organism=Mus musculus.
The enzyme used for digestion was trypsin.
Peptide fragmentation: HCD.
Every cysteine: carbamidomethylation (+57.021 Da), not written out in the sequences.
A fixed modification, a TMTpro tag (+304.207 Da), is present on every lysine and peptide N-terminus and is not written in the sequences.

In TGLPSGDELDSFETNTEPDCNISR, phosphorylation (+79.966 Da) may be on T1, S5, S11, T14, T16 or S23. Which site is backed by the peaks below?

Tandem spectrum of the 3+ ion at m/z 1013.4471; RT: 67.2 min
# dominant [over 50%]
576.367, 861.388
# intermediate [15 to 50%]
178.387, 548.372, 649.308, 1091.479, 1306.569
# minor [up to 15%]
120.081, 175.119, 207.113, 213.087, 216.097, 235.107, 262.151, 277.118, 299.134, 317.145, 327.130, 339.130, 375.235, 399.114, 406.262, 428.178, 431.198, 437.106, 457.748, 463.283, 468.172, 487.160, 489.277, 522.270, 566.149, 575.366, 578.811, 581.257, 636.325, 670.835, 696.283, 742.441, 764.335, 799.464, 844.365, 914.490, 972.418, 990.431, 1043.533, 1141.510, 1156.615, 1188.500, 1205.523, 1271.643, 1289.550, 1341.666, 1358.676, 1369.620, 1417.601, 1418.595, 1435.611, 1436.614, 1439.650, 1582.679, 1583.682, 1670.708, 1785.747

The residue carrying it is S5: TGLPS(ph)GDELDSFETNTEPDCNISR. ion(s): b1 at 406.262, b2 at 463.283 and b3 at 576.367 | fits: S5 | does not fit: T1. Placement on S5 fits b8 at 1141.510 and b10 at 1369.620; placement on S11 does not. Evidence: b8 at 1141.510, y11 at 1306.569 and y12 at 1435.611. Fits S5. Does not fit T14.

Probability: 0.99
Peak labels: 175.119 -> y1 | 262.151 -> y2 | 375.235 -> y3 | 489.277 -> y4 | 649.308 -> y5 | 764.335 -> y6 | 861.388 -> y7 | 431.198 -> y7++ | 990.431 -> y8 | 1091.479 -> y9 | 1205.523 -> y10 | 1306.569 -> y11 | 1435.611 -> y12 | 1582.679 -> y13 | 406.262 -> b1 | 463.283 -> b2 | 576.367 -> b3 | 1141.510 -> b8 | 1369.620 -> b10 | 844.365 -> y7-NH3 | 972.418 -> y8-H2O | 1188.500 -> y10-NH3 | 1289.550 -> y11-NH3 | 1417.601 -> y12-H2O | 1418.595 -> y12-NH3 | 742.441 -> b5-H3PO4 | 799.464 -> b6-H3PO4 | 914.490 -> b7-H3PO4 | 1043.533 -> b8-H3PO4 | 1156.615 -> b9-H3PO4 | 1271.643 -> b10-H3PO4 | 1358.676 -> b11-H3PO4 | 548.372 -> a3 | 207.113 -> internal SF-CO | 213.087 -> internal PD | 216.097 -> internal TN | 235.107 -> internal SF | 277.118 -> internal FE | 299.134 -> internal TNT-H2O | 317.145 -> internal TNT | 437.106 -> internal PS(ph)GD | 487.160 -> internal PDCN | 566.149 -> internal PS(ph)GDE | 120.081 -> immonium F | 1436.614 -> y12 iso1 | 1583.682 -> y13 iso1